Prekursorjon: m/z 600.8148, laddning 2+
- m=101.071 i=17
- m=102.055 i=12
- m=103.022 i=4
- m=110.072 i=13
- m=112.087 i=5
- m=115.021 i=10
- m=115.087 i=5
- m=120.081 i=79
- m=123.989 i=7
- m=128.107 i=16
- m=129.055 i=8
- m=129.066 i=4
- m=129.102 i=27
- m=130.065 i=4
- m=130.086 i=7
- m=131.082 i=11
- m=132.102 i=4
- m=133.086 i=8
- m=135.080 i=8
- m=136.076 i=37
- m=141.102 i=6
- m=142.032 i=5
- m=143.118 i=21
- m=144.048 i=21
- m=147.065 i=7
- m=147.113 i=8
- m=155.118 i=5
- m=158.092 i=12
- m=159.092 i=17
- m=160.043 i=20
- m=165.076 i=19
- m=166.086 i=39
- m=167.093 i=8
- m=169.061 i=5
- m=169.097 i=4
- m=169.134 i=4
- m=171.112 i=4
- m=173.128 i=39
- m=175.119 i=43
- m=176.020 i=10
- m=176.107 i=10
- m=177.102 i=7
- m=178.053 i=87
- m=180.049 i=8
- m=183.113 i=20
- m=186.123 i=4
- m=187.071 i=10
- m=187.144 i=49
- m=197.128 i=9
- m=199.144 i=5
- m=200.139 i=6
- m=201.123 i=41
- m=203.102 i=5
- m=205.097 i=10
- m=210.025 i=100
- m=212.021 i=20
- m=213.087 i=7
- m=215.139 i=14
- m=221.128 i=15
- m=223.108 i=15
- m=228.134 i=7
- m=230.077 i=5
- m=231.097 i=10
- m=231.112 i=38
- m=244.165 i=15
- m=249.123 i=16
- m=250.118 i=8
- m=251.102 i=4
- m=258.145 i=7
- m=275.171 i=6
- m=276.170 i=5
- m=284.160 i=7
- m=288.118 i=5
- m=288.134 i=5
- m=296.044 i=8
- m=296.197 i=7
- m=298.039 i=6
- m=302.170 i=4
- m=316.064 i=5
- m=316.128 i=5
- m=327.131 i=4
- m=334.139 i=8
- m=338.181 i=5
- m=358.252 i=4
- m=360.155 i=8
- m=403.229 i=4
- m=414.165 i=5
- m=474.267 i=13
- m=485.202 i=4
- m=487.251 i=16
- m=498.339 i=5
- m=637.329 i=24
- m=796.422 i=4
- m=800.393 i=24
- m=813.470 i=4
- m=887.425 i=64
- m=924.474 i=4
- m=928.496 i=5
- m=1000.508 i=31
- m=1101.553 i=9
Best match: VTISYYAVER
Estimated confidence: confident, 99%
Molecular formula: C55H85N13O17
Monoisotopic mass: 1199.6186 Da
Matched intensity: 28%
Bonds covered: 8 of 9
Observed mass: 1199.615 Da
Explained peaks: immonium E = 102.055, immonium R-NH3 = 112.087, immonium Y = 136.076, y1-NH3+ = 158.092, a2+ = 173.128, y1+ = 175.119, b2-H2O+ = 183.113, b2+ = 201.123, internal TIS-H2O = 284.160, b3-H2O+ = 296.197, internal TIS = 302.170, y3+ = 403.229, internal SYY = 414.165, y4+ = 474.267, internal SYYA = 485.202, y5+ = 637.329, y6+ = 800.393, y7+ = 887.425, y8+ = 1000.508, y9+ = 1101.553

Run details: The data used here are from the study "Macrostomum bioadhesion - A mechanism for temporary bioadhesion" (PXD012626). The sample was sourced from Macrostomum lignano. The digesting enzyme was trypsin. Instrument: Q Exactive; fragmentation: HCD.